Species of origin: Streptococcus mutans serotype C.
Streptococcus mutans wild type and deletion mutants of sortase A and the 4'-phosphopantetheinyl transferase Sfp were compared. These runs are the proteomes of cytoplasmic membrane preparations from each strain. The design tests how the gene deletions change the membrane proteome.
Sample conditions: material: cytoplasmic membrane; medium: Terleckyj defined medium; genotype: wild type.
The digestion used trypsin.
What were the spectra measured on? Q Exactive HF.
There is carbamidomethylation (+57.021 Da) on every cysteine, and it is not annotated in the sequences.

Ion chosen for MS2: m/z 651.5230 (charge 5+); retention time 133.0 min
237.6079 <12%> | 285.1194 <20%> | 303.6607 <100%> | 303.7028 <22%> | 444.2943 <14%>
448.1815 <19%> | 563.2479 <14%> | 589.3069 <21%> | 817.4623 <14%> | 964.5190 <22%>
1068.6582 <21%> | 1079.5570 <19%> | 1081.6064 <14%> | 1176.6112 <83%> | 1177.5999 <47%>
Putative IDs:
1. NSTYPIDLIVSHMSEINYPDFSYLLGHK (60%)
Neutral mass: 3252.579 Da
Assignments: {"b3-H2O": 285.1194, "b4-H2O": 448.1815, "b5": 563.2479, "y7": 817.4623, "y9": 1079.5570, "y10": 1176.6112}